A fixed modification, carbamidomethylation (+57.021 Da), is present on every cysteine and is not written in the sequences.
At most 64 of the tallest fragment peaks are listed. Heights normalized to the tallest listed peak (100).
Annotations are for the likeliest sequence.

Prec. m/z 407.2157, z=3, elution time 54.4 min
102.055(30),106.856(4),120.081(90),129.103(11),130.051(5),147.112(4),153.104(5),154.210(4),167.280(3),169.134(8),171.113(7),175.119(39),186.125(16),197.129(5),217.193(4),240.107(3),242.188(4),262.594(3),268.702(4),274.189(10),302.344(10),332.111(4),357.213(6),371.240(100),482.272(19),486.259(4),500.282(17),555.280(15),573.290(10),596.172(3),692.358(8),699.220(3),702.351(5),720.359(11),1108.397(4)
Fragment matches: 175.119 y1, 274.189 y2, 371.240 y3, 186.125 y3^2, 500.282 y4, 242.188 b2, 357.213 b3, 486.259 b4, 573.290 b5, 720.359 b6, 482.272 y4-18, 555.280 b5-18, 702.351 b6-18, 169.134 int PV-28, 197.129 int PV, 332.111 int DES, 102.055 immonium E, 120.081 immonium F
Candidates:
- KLDESFEPVR | high
Elemental formula: C54H86N14O18 | Calculated mass: 1218.6245 Da | Precursor error: +0.7 ppm | Explained intensity: 83% | Bonds covered: 8 of 9 | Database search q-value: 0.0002 | Order taken from the database: K1-L2

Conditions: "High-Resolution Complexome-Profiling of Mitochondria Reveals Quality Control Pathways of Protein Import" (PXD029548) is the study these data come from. This one is from Saccharomyces cerevisiae. Conditions of this sample: material: isolated mitochondria; extract: digitonin-solubilised protein complexes, blue native gel slice; fraction: gel slice 113. For digestion, trypsin was used. MS/MS acquired on Orbitrap Exploris 480.